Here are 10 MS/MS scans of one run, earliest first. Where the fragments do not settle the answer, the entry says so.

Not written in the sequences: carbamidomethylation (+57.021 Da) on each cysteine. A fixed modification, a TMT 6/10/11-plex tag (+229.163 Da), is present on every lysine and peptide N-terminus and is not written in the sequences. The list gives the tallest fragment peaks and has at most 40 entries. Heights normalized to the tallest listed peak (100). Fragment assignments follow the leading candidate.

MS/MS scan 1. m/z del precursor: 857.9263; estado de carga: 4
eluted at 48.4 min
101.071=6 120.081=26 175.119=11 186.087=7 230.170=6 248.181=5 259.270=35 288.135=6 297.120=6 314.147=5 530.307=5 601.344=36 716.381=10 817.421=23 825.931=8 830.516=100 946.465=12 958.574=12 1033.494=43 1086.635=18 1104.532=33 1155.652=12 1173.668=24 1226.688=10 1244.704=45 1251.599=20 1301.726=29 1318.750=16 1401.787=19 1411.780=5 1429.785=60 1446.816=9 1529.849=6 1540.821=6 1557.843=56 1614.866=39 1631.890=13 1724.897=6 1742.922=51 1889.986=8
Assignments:
* 830.52 = b3
* 1429.79 = b9
* 1557.84 = b10
* 1742.92 = b12
* 1244.70 = b7
* 1033.49 = y9
* 1614.87 = b11
* 601.34 = y5
* 1104.53 = y10
* 1301.73 = b8
* 120.08 = imm. F
* 1173.67 = b6
* 817.42 = y7
* 1251.60 = y11
* 1401.79 = a9
* 1086.64 = b5
* 946.47 = y8
* 1155.65 = b6-18
* 958.57 = b4
* 175.12 = y1
* 1226.69 = b7-18
* 1889.99 = b13
* 186.09 = int GQ
* 1529.85 = a10
* 230.17 = whole tag
* 101.07 = imm. Q
* 1540.82 = b10-17
* 530.31 = y4
* 314.15 = int GQQ
* 1411.78 = b9-18
Best match: KQN(deam)QQSAGQQGQFGTEFASETDAQQVR selected as M+1 [probable, 90%]
Molecular formula: C138[13C]8H229N41[15N]2O52
Cleavages seen: 19 of 26
From protein: Small, acid-soluble spore protein gamma-type (sspE, P07784)
Stretches of unproven order: K1-N3, G14-E16, T21-D22, Q24-V26

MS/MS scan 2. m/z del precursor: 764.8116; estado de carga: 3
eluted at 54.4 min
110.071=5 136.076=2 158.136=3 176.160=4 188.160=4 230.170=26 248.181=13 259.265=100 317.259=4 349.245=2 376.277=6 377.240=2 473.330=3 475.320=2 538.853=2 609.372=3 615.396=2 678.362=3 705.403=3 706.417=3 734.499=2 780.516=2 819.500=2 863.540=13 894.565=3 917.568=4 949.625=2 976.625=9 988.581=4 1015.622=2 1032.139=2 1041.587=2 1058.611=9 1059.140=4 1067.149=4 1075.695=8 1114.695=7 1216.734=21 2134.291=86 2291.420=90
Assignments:
* 2291.42 = precursor
* 230.17 = whole tag
* 1216.73 = y7
* 863.54 = b3
* 976.63 = b4
* 1075.70 = b5
* 376.28 = y1
* 705.40 = y4
* 734.50 = b2
* 349.25 = a1
* 377.24 = b1
Best match: FKEIVPGKAEEK selected as M+1 [probable, 90%]
Molecular formula: C95[13C]16H183N19[15N]4O27
Cleavages seen: 7 of 11
From protein: UPF0223 protein YktA (yktA, Q45497)
Stretches of unproven order: P6-K8, A9-E11

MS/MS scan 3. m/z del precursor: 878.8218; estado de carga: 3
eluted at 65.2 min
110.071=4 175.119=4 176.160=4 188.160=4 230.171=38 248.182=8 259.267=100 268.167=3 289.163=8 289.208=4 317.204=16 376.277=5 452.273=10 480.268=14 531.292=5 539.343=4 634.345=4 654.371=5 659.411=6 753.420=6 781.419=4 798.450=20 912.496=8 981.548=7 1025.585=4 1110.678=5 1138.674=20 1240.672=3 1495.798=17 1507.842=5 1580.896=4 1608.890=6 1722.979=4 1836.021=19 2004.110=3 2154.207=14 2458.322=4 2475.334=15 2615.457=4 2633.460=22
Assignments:
* 230.17 = whole tag
* 2633.46 = precursor
* 1138.67 = b6
* 798.45 = y8
* 1836.02 = b13
* 1495.80 = y15
* 317.20 = b1
* 480.27 = b2
* 2154.21 = y19
* 452.27 = a2
* 912.50 = y9
* 289.16 = y3
* 1608.89 = b11
* 659.41 = int PGFK
* 753.42 = a5
* 1507.84 = b10
* 531.29 = y5
* 1110.68 = a6
* 781.42 = b5
* 289.21 = a1
* 634.35 = b4
* 1025.59 = y10
* 175.12 = y1
* 1580.90 = a11
* 2004.11 = b15
* 1240.67 = y12
* 268.17 = int PAV
Best match: SYPGFKPGTNTINPAVIEGGR selected as M+1 [confident, 99%]
Molecular formula: C113[13C]8H191N29[15N]2O34
Cleavages seen: 14 of 20
From protein: N-formyl-4-amino-5-aminomethyl-2-methylpyrimidine deformylase (ylmB, O31724)
Stretches of unproven order: P3-G4, P7-T9, P14-A15, I17-E18

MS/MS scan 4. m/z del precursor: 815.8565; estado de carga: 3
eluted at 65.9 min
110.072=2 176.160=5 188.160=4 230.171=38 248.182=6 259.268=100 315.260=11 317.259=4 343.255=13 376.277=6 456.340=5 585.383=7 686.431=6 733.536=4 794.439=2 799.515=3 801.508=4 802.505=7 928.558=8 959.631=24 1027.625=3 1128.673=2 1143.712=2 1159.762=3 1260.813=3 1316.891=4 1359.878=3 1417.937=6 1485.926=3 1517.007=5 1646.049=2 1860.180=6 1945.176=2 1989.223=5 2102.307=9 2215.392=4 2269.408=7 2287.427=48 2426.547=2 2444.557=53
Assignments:
* 2444.56 = precursor
* 230.17 = whole tag
* 959.63 = y4
* 343.26 = b1
* 315.26 = a1
* 2102.31 = y12
* 928.56 = b6
* 585.38 = b3
* 686.43 = b4
* 1860.18 = y10
* 376.28 = y1
* 1417.94 = y6
* 456.34 = b2
* 1989.22 = y11
* 1517.01 = y7
* 733.54 = y2
* 1316.89 = y5
* 1485.93 = b9
* 1027.63 = b7
* 799.52 = b5
* 1128.67 = b8
* 1646.05 = y8
Best match: IIETLEVTKPEKK selected as M+1 [confident, 99%]
Molecular formula: C101[13C]16H202N20[15N]4O30
Cleavages seen: 11 of 12
From protein: Uncharacterized protein YkzE (ykzE, O31659)
Stretches of unproven order: P10-E11

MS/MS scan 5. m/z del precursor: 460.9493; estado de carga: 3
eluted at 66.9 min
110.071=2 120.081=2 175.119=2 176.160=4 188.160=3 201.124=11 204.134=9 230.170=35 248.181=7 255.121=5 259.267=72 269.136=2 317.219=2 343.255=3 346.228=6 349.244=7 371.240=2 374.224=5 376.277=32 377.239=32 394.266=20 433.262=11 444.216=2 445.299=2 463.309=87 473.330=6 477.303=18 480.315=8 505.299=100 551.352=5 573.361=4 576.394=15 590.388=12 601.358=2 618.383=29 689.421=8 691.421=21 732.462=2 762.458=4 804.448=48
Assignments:
* 505.30 = b2
* 463.31 = y2
* 804.45 = b5
* 230.17 = whole tag
* 376.28 = y1
* 377.24 = b1
* 618.38 = b3
* 691.42 = y4
* 477.30 = a2
* 576.39 = y3
* 590.39 = a3
* 201.12 = int IS
* 689.42 = b4
* 349.24 = a1
* 762.46 = y5
* 601.36 = b3-17
* 120.08 = imm. F
* 445.30 = y2-18
Best match: FQIADISK selected as M+1 [confident, 99%]
Molecular formula: C58[13C]8H108N12[15N]2O17
Cleavages seen: 7 of 7
From protein: tRNA threonylcarbamoyladenosine dehydratase (tcdA, O32037)
Stretches of unproven order: none

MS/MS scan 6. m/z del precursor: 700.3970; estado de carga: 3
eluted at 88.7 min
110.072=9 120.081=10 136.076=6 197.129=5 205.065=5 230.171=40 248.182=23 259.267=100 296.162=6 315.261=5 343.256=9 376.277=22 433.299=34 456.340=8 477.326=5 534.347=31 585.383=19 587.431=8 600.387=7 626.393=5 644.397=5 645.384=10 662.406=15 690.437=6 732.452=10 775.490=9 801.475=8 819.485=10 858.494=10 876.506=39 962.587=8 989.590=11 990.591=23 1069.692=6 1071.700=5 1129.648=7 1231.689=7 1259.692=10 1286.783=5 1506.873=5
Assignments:
* 230.17 = whole tag
* 876.51 = b6
* 433.30 = y2
* 534.35 = y3
* 990.59 = b7 isotope
* 376.28 = y1
* 585.38 = b3
* 662.41 = y4
* 989.59 = b7
* 120.08 = imm. F
* 858.49 = b6-18
* 819.49 = b5
* 732.45 = b4
* 645.38 = y4-17
* 775.49 = y5
* 343.26 = b1
* 801.48 = b5-18
* 456.34 = b2
* 1129.65 = b9-64
* 315.26 = a1
* 205.07 = int M(ox)G
* 644.40 = y4-18
Best match: LLEFSGLM(ox)GELQTGK selected as M+2 [confident, 99%]
Molecular formula: C88[13C]8H159N19[15N]2O28S
Cleavages seen: 12 of 14
From protein: Probable amino-acid-binding protein YxeM (yxeM, P54952)
Stretches of unproven order: M8-E10

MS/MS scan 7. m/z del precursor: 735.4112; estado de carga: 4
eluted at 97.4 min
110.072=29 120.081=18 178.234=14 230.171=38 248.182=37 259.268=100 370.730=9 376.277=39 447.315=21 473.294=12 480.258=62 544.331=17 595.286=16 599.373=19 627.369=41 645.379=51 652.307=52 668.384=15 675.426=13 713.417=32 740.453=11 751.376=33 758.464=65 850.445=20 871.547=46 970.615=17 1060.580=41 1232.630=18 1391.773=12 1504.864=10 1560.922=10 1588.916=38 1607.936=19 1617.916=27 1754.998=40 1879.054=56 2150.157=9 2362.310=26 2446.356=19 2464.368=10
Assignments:
* 758.46 = b6
* 480.26 = y4
* 1879.05 = b17
* 652.31 = y6
* 645.38 = b5
* 871.55 = b7
* 1060.58 = y10
* 627.37 = b5-18
* 230.17 = whole tag
* 751.38 = y7
* 110.07 = imm. H
* 850.45 = y8
* 1607.94 = b14
* 1232.63 = y12
* 120.08 = imm. F
* 544.33 = b4
* 970.62 = b8
* 595.29 = y5
* 473.29 = b3
* 740.45 = b6-18
Best match: GSVATLLVQTGTLHVGDPIVVGN(deam)TFGR [confident, 99%]
Molecular formula: C128[13C]4H217N34[15N]O40
Cleavages seen: 14 of 26
From protein: Translation initiation factor IF-2 (infB, P17889)
Stretches of unproven order: G1-V3, Q9-H14, G16-D17, P18-I19, T24-R27

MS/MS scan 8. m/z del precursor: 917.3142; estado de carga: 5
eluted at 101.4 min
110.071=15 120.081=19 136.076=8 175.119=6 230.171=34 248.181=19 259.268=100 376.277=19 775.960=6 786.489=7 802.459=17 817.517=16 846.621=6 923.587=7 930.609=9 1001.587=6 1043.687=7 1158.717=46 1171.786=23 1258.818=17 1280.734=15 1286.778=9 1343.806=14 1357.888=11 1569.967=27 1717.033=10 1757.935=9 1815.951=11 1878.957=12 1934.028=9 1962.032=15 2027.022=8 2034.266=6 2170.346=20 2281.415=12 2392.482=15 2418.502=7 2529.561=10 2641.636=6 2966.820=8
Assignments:
* 1158.72 = b6
* 230.17 = whole tag
* 1569.97 = y10
* 1171.79 = y6
* 376.28 = y1
* 120.08 = imm. F
* 1258.82 = y7
* 817.52 = b3
* 110.07 = imm. H
* 1962.03 = b14-64
* 1343.81 = b8
* 1878.96 = b13
* 1357.89 = y8
* 1717.03 = y11
* 1286.78 = b7
* 930.61 = b4
* 1757.94 = b12-64
* 1043.69 = b5
* 846.62 = y3
Best match: TKEILDQGM(ox)ESDGFIFNLGHGVFPDVSPEVLKK selected as M+3 [likely, 80%]; alternatively TKEILDQGM(ox)ESDGFIFN(deam)LGHGVFPDVSPEVLKK selected as M+2 [unlikely, 5%]
The 1 Da shift has two readings: isotope or deamidation.
From protein: Uroporphyrinogen decarboxylase (hemE, P32395)

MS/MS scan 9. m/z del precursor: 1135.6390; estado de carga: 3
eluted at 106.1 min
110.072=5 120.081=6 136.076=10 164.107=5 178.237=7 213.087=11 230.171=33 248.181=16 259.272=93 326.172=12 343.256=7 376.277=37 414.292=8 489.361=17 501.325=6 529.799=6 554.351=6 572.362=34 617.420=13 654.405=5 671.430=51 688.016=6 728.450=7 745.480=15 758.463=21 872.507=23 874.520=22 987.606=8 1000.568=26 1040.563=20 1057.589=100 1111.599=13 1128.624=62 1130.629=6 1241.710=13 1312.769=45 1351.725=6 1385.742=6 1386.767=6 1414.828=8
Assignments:
* 1057.59 = b9
* 1128.62 = b10
* 671.43 = b5
* 1312.77 = y9
* 376.28 = y1
* 572.36 = b4
* 230.17 = whole tag
* 1000.57 = b8
* 872.51 = b7
* 874.52 = y5
* 758.46 = b6
* 1040.56 = b9-17
* 489.36 = y2
* 745.48 = y4
* 1111.60 = b10-17
* 617.42 = y3
* 1241.71 = b11
* 326.17 = int PDL
* 213.09 = int PD
* 136.08 = imm. Y
* 414.29 = b2
* 987.61 = y6
* 343.26 = b1
* 728.45 = y4-17
* 501.33 = b3
* 554.35 = b4-18
Best match: LASAVSNQGALGSLASGYLTPDLLEQQIK selected as M+2 [confident, 99%]
Molecular formula: C145[13C]8H254N36[15N]2O48
Cleavages seen: 18 of 28
From protein: Probable nitronate monooxygenase (yrpB, O05413)
Stretches of unproven order: G12-T20, P21-L23

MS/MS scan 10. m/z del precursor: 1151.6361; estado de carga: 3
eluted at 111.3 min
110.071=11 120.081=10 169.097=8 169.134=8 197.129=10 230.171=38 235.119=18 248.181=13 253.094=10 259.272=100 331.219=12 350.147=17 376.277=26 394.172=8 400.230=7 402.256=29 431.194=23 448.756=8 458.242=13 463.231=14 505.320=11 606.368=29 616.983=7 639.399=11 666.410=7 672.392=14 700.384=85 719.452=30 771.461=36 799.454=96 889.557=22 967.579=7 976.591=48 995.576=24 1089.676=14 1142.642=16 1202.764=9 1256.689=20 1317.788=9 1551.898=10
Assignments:
* 799.45 = b6
* 700.38 = b5
* 976.59 = y7
* 230.17 = whole tag
* 771.46 = a6
* 719.45 = y4
* 402.26 = b2
* 606.37 = y3
* 376.28 = y1
* 995.58 = b8
* 431.19 = int PAFD
* 889.56 = y6
* 1256.69 = b10
* 235.12 = int PH
* 350.15 = int PHD
* 1142.64 = b9
* 1089.68 = y8
* 463.23 = int PHDL
* 672.39 = a5
* 458.24 = int PVFN
* 331.22 = b1
* 505.32 = y2
* 110.07 = imm. H
* 197.13 = int VP
* 253.09 = int HD
* 1551.90 = y12
* 120.08 = imm. F
* 1202.76 = y9
* 1317.79 = y10
* 169.10 = int AP
* 169.13 = int VP-28
* 967.58 = a8
Best match: TAPSNVPVFNPAFDITPHDLISGIITEK selected as M+1 [confident, 99%]
Molecular formula: C153[13C]8H253N35[15N]2O46
Cleavages seen: 17 of 27
From protein: Methylthioribose-1-phosphate isomerase (mtnA, O31662)
Stretches of unproven order: P3-N5, P7-V8, P11-T16, P17-H18, G23-I24

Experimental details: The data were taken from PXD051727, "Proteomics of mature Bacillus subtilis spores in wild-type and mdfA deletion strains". Biological source: Bacillus subtilis PY79. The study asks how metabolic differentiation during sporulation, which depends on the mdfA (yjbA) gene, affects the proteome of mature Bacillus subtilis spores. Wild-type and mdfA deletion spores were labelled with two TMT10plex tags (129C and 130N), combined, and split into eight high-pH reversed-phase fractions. Recorded for this sample: strain: PY79; material: mature spores; extract: high pH reversed-phase peptide fraction; fraction: 6. Enzyme used for proteolysis: trypsin. Instrument | Orbitrap Fusion.